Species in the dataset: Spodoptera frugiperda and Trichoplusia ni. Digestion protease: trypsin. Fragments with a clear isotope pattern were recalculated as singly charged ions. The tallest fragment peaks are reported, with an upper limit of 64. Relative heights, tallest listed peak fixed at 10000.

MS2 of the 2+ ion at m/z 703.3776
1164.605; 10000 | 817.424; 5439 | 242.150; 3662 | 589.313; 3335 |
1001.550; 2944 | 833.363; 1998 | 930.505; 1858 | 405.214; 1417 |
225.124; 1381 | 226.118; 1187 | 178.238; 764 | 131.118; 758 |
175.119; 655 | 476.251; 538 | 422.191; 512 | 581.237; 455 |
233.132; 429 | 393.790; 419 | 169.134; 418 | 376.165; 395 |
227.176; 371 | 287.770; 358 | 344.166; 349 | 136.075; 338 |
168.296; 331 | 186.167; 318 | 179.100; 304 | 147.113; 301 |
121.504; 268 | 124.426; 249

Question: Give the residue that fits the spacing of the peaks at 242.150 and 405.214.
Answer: Taking the difference yields 163.064, in agreement with tyrosine (Y), residue mass 163.063.

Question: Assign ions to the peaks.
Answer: 175.119 (y1) | 589.313 (y4) | 817.424 (y6) | 930.505 (y7) | 1001.550 (y8) | 1164.605 (y9) | 242.150 (b2) | 405.214 (b3) | 476.251 (b4) | 225.124 (b2-NH3) | 227.176 (int. IL) | 136.075 (imm Y)

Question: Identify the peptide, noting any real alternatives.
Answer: IQYAILDEVWR
How sure: 99%

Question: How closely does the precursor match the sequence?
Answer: The calculated m/z is 703.3774, so the error is +0.4 ppm.

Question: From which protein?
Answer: SFRICE_013297 (SFRICE_013297, A0A2H1VHV1, Spodoptera frugiperda), residues 198 to 208; it is shared, with other genes numbering 1.